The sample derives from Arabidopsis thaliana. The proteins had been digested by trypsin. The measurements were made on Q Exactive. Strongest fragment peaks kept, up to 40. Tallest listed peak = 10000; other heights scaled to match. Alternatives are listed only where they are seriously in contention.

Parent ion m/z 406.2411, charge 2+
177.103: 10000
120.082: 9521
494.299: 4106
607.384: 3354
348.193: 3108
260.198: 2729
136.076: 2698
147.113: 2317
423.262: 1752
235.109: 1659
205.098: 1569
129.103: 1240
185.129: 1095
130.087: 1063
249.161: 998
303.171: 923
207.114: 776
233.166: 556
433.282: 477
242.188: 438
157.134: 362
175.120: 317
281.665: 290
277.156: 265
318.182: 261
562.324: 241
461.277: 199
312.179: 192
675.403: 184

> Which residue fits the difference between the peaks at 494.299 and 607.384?
Taking the difference yields 113.085, in agreement with leucine or isoleucine (L/I), residue mass 113.084.

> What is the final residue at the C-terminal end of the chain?
K, lysine.

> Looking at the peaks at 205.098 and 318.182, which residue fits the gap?
Between the peaks lies a gap of 113.084, matching leucine or isoleucine (L/I), for which the residue mass is 113.084.

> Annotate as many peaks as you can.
[(177.10, "a(2)+"), (120.08, "imm. F"), (494.30, "y(4)+"), (607.38, "y(5)+"), (348.19, "internal-IAY"), (260.20, "y(2)+"), (136.08, "imm. Y"), (147.11, "y(1)+"), (423.26, "y(3)+"), (235.11, "internal-AY"), (205.10, "b(2)+"), (129.10, "y(1)-H2O+"), (185.13, "internal-IA"), (130.09, "y(1)-NH3+"), (249.16, "internal-YI-CO"), (207.11, "internal-AY-CO"), (242.19, "y(2)-H2O+"), (157.13, "internal-IA-CO"), (277.16, "internal-YI"), (318.18, "b(3)+"), (461.28, "internal-IAYI")]

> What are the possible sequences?
GFIAYIK (99%)